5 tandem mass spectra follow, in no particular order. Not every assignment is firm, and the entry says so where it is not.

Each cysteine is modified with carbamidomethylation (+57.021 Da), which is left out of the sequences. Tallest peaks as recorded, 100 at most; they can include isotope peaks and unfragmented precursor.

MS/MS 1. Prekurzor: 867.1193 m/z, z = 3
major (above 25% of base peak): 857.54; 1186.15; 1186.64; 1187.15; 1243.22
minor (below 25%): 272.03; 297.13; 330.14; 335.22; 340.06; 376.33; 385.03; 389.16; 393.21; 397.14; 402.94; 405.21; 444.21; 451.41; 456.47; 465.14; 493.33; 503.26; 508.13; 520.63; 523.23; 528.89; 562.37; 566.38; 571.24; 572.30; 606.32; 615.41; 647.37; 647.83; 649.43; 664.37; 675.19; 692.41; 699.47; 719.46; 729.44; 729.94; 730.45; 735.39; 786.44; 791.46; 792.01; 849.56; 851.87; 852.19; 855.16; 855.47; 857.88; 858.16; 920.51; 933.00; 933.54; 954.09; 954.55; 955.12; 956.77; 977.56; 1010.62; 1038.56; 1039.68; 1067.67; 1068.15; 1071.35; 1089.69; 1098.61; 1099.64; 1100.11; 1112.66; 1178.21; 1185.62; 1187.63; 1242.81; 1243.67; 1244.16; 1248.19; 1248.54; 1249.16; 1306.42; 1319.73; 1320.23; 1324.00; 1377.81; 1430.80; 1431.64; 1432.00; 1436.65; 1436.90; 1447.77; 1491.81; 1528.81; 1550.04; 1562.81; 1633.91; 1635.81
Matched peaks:
mz,ion
523.23,y4
1186.64,y23++
857.54,b10
1112.66,b23++
1242.81,b25++
Putative peptide: GIGAATITGDVPQAALIQTLNAFMEP
Conf.: 0.60

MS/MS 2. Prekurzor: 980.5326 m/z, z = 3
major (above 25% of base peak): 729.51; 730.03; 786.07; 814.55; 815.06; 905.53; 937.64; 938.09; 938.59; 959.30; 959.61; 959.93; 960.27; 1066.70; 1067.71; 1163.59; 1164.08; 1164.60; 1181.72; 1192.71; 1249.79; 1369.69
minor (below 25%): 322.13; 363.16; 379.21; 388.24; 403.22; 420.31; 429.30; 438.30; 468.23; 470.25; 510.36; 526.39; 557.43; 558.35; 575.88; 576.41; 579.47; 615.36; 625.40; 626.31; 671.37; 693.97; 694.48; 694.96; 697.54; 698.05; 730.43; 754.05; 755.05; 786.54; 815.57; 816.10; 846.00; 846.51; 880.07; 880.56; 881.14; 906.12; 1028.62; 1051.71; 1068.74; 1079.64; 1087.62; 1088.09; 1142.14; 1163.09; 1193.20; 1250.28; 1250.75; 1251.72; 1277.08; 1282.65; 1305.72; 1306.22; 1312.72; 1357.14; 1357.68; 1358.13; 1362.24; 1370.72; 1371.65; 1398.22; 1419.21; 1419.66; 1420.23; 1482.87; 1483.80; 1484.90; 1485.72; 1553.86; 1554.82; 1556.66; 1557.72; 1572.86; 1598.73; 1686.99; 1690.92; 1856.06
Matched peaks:
mz,ion
557.43,y5
671.37,y6
1066.70,y10
1181.72,y11
1312.72,y12
1369.69,y13
1482.87,y14
1553.86,y15
1690.92,y16
846.00,y16++
579.47,b5
1051.71,b9
575.88,b10++
1249.79,b11
693.97,b12++
729.51,b13++
786.07,b14++
814.55,b15++
880.07,b16++
937.64,b17++
558.35,y5 isotope
1067.71,y10 isotope
1370.72,y13 isotope
1483.80,y14 isotope
1554.82,y15 isotope
Putative peptide: RPIVIPM[Oxidation]DIVVHAIGMDPNALNPEIAK
Conf.: 0.98
Modified residues: oxidation on M7 | Backbone bonds with an ion: 12 of 26

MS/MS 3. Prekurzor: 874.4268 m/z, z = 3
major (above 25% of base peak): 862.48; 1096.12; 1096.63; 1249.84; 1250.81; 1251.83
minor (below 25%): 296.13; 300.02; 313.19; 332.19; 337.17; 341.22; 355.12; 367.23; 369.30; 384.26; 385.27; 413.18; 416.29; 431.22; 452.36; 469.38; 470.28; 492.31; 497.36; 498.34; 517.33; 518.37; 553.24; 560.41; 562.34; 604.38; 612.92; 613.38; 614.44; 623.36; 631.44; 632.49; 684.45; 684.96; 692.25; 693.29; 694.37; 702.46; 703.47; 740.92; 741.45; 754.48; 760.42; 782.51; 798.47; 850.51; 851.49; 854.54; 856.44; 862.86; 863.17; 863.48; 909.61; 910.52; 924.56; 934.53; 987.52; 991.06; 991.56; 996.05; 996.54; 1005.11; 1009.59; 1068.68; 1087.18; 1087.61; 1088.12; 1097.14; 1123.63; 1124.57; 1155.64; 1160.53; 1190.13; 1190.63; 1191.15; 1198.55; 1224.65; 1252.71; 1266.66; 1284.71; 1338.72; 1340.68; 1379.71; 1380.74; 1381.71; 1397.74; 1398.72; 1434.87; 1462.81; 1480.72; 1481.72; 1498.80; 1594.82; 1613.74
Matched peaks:
mz,ion
416.29,y4
517.33,y5
631.44,y6
702.46,y7
862.48,y8
1009.59,y9
1123.63,y11
562.34,y11++
1224.65,y12
612.92,y12++
934.53,y17++
991.06,y18++
1096.12,y20++
1190.13,y22++
431.22,b4
754.48,b7
1284.71,b11
1397.74,b12
1498.80,b13
996.05,b18++
1266.66,b11-H2O
1379.71,b12-H2O
632.49,y6 isotope
703.47,y7 isotope
1124.57,y11 isotope
1380.74,b12-H2O isotope
1398.72,b12 isotope
Putative peptide: ELGMPIIMHDFLTGGFCANTGLAR
Conf.: 0.99
Modified residues: only the fixed ones | Backbone bonds with an ion: 13 of 23

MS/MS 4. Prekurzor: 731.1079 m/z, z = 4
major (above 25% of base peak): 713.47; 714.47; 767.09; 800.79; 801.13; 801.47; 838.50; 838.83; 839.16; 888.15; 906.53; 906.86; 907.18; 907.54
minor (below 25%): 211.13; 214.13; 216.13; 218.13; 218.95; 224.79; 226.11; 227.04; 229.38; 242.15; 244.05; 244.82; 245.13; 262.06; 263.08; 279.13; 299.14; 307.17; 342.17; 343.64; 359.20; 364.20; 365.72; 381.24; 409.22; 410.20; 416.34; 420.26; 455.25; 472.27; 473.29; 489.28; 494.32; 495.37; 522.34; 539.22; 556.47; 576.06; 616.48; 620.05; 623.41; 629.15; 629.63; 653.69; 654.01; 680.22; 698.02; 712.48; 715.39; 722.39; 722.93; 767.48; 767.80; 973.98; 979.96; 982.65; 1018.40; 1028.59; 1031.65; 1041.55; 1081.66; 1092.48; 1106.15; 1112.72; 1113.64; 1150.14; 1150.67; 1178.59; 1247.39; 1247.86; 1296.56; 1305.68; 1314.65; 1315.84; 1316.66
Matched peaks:
mz,ion
455.25,y9++
1150.14,y21++
767.09,y21+++
801.13,y22+++
838.50,y23+++
906.86,y25+++
262.06,b3
409.22,b4
522.34,b5
623.41,b6
381.24,a4
494.32,a5
Putative peptide: GFGFITPEDGKEDVFVHHSAIEGTGFK
Conf.: 0.90
Modified residues: none | Backbone bonds with an ion: 6 of 26

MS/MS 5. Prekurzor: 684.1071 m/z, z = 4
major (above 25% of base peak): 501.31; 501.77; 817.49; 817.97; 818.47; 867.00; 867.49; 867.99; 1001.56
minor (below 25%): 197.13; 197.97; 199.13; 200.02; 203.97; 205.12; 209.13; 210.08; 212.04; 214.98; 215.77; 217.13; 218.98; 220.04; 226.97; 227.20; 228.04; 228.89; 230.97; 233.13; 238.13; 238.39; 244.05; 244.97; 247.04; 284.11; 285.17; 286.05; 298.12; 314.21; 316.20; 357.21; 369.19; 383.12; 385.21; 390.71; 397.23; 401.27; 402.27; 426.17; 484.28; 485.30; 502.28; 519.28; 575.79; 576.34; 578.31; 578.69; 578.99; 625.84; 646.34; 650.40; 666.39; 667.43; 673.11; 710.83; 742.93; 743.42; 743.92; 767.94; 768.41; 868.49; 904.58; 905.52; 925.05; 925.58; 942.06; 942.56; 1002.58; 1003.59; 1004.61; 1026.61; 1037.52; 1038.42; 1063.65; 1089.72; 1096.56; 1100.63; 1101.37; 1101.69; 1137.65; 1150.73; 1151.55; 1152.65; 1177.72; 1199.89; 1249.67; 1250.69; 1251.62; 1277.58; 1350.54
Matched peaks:
mz,ion
904.58,y8
1001.56,y9
501.31,y9++
742.93,y14++
519.28,b11++
575.79,b12++
1249.67,b13
767.94,b16++
817.49,b17++
867.00,b18++
905.52,y8 isotope
1002.58,y9 isotope
1250.69,b13 isotope
Putative peptide: ASAAHGGELGWIVPGMVVPPFAEAIEK
Conf.: 0.90
Modified residues: none | Backbone bonds with an ion: 7 of 26

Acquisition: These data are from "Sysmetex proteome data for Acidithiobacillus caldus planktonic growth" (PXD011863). organism=Acidithiobacillus caldus. Part of a biomining project studying planktonic and mineral-attached (biofilm) cells of acidophilic bacteria during chalcopyrite bioleaching, alone or in combinations and inoculation orders. This dataset holds proteomes of planktonic Acidithiobacillus caldus cells. Digestion protease: trypsin. Tandem mass spectra were obtained on LTQ Orbitrap Elite. The fragment scans are low resolution (about ±0.5 m/z).